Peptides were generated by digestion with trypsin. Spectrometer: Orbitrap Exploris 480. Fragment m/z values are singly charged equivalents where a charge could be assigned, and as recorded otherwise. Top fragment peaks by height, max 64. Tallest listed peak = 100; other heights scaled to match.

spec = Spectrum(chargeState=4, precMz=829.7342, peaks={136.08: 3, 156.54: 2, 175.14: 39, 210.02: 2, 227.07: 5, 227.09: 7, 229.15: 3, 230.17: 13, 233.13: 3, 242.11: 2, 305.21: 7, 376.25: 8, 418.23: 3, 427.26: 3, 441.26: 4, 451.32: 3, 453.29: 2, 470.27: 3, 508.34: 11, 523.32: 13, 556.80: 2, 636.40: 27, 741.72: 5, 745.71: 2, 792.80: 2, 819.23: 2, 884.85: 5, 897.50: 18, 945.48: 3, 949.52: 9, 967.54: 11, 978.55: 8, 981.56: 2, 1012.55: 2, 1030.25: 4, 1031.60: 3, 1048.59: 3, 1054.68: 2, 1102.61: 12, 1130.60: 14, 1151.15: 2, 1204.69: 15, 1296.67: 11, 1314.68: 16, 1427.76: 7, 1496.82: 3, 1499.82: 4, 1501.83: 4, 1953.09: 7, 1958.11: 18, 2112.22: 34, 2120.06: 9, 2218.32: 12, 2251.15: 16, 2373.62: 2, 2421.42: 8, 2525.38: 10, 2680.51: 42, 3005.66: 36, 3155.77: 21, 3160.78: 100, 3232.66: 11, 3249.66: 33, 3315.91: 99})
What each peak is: {"imm. Y": 136.08, "internal PGS": 242.11, "intact tag": 305.21, "b1+": 376.25, "y1+": 451.32, "internal VDVR": 470.27, "y2+": 508.34, "b2+": 523.32, "b3+": 636.40, "y5+": 897.50, "b9+": 1204.69, "y13+": 2112.22, "y19+": 2680.51, "precursor+": 3315.91}
Likeliest peptide: (tmtpro)-AFLPGSLVDVRPIK(tmtpro)DTTPYEGK(tmtpro)
Match confidence: 90%
Mods: a TMTpro tag on the N-terminus, a TMTpro tag on K14 and a TMTpro tag on K22; Monoisotopic mass: 3314.9060 Da; Explained intensity: 36%; Bond coverage: 7 of 21; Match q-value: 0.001; Neutral mass: 3314.908 Da